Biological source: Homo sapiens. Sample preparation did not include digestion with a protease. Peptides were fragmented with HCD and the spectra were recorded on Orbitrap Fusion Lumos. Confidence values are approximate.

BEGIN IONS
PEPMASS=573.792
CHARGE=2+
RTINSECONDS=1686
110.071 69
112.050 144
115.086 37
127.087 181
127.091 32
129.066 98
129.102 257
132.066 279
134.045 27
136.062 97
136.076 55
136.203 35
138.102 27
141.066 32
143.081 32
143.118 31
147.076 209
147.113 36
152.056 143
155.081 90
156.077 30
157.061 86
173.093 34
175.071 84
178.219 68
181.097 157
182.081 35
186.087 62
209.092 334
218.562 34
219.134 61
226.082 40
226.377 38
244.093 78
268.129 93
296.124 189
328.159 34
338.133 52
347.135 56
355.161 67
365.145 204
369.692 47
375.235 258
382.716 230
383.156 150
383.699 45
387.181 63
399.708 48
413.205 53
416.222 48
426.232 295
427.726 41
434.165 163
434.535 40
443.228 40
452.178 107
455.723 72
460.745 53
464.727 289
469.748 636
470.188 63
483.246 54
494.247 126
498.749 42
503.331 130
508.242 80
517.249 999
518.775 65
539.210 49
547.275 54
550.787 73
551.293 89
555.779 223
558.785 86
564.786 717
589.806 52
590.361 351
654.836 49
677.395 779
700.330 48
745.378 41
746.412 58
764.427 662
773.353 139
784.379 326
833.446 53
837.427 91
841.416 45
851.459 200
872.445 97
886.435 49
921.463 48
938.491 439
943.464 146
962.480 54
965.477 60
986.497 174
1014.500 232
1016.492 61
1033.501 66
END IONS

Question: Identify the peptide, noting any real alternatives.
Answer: [Gln->pyro-Glu]-QPSSSSSKRSL, 0.99

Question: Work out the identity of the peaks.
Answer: internal SS-CO = 147.076 | internal SS-H2O = 157.061 | internal SS = 175.071 | a2 = 181.097 | b2 = 209.092 | y2 = 219.134 | a3 = 268.129 | b3 = 296.124 | a4 = 355.161 | b4-H2O = 365.145 | y3 = 375.235 | y7++ = 382.716 | b4 = 383.156 | y8++ = 426.232 | b5-H2O = 452.178 | b9-H2O++ = 455.723 | y9-H2O++ = 460.745 | b9++ = 464.727 | y9++ = 469.748 | b5 = 470.188 | y4 = 503.331 | b10++ = 508.242 | b6-H2O = 539.210 | precursor-H2O++ = 564.786 | y5 = 590.361 | y6 = 677.395 | y7-H2O = 746.412 | y7 = 764.427 | y8-H2O = 833.446 | y8 = 851.459 | y9-NH3 = 921.463 | y9 = 938.491

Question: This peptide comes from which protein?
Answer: Cdc42 effector protein 4 (CDC42EP4, Q9H3Q1), residues 68 to 78.

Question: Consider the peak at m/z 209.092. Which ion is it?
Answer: It is b2 at m/z 209.092: the first 2 residues (QP), charge 1+.

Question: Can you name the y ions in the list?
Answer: y2, y3, y4, y5, y6, y7, y8 and y9.

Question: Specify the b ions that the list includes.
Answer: b2, b3, b4, b5, b9 and b10.